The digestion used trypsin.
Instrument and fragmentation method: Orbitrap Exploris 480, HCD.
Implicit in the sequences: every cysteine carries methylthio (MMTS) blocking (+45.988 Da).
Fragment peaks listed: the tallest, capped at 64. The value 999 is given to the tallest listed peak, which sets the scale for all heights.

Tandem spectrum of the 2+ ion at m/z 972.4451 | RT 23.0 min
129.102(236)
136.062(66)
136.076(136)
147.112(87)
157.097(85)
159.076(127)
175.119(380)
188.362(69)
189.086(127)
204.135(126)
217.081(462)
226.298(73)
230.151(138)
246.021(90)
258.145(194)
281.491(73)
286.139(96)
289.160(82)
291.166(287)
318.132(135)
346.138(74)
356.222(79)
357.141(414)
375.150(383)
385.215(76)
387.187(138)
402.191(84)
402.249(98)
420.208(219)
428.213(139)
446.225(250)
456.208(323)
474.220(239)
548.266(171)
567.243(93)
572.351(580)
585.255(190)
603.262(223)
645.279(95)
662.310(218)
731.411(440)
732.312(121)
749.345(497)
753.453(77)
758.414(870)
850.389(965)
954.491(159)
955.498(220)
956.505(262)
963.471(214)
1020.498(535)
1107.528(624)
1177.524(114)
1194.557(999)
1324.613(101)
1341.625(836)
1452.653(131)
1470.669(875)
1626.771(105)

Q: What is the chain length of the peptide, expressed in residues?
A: It has 19 residues.

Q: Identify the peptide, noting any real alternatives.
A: SESGVEFTSGITSNQESGK
Confidence in the match: very strong
Close rivals: none

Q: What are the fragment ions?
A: y1-H2O at 129.102, y1 at 147.112, a2 at 189.086, y2 at 204.135, b2 at 217.081, internal-SGI at 258.145, internal-GVE at 286.139, y3 at 291.166, y4 at 420.208, y5 at 548.266, y6-NH3 at 645.279, y6 at 662.310, y7-NH3 at 732.312, y7 at 749.345, y8 at 850.389, y9 at 963.471, y10 at 1020.498, y11 at 1107.528

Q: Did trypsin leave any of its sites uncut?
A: No missed cleavages.

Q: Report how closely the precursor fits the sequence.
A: Expected m/z 972.4451; deviation 0.0 ppm.

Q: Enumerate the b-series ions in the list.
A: b2.

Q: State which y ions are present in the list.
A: y1, y2, y3, y4, y5, y6, y7, y8, y9, y10 and y11.